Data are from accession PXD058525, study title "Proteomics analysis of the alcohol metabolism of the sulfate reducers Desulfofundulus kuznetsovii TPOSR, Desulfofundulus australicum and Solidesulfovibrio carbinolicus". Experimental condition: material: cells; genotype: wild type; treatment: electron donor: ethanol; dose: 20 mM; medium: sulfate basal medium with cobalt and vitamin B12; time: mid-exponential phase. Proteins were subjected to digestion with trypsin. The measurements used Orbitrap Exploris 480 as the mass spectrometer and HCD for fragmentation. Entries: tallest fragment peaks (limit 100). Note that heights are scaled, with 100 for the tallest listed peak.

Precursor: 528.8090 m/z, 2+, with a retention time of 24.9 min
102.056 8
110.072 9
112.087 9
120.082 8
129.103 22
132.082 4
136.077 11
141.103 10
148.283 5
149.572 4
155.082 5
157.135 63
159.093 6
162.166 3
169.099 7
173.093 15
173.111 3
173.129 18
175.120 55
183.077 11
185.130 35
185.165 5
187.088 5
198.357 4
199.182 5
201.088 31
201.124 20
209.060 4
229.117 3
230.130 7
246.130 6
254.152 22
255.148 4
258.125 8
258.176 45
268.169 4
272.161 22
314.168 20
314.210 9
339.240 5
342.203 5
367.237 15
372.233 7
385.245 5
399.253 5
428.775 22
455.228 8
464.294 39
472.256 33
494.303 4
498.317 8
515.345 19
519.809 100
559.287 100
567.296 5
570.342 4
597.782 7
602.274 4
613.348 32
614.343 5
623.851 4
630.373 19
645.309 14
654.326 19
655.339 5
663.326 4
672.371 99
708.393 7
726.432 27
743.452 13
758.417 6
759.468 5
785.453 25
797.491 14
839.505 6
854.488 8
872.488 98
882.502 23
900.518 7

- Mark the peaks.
  102.056 imm. E, 112.087 imm. R-NH3, 141.103 PA-CO internal, 157.135 a_2, 169.099 PA internal, 173.093 AE-CO internal, 173.129 LS-CO internal, 175.120 y_1, 183.077 AE-H2O internal, 185.130 b_2, 201.088 AE internal, 201.124 LS internal, 254.152 b_3-H2O, 272.161 b_3, 314.210 LSL internal, 367.237 b_4-H2O, 385.245 b_4, 455.228 y_4-NH3, 472.256 y_4, 519.809 precursor-H2O^2+, 559.287 y_5, 655.339 y_6-NH3, 672.371 y_6, 785.453 y_7, 854.488 y_8-H2O, 872.488 y_8, 882.502 b_9

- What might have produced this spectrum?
  ALSLLSPAER, 99%

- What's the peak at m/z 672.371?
  The peak at m/z 672.371 comes from y_6, that is, the last 6 residues (LSPAER), charge 1+.

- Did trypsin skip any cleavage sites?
  No site was missed.